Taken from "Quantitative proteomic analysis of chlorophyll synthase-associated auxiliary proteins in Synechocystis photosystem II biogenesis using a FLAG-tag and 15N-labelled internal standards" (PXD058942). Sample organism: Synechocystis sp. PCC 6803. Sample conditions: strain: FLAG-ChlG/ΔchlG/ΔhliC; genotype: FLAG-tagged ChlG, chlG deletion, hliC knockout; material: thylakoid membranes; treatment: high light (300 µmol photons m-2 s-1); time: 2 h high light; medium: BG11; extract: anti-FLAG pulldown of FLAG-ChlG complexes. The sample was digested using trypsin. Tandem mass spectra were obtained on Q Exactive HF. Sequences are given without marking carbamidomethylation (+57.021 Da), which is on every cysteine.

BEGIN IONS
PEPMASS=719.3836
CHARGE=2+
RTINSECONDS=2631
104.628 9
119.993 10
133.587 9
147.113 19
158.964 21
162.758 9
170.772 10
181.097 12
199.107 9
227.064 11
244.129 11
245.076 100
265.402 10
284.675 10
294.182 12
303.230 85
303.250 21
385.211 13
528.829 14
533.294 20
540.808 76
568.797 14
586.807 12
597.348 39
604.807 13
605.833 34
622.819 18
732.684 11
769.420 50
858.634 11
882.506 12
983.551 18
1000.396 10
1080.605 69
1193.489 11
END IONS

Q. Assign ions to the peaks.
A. 245.076 -> b2; 540.808 -> y10^2; 1080.605 -> y10; 769.420 -> y7; 597.348 -> y11^2; 533.294 -> y5; 147.113 -> y1; 983.551 -> y9; 385.211 -> y7^2; 882.506 -> y8; 181.097 -> int PT-18; 227.064 -> b2-18; 199.107 -> int PT

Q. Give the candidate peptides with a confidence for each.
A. EDLPTIHVGDTIK 99%

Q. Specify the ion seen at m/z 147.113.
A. For m/z 147.113, the assignment is y1: the last residue (K), charge 1+.

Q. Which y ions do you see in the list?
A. y1, y5, y7, y8, y9, y10 and y11.

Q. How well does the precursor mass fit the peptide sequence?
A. Calculated m/z 719.3828 implies an error of +1.1 ppm.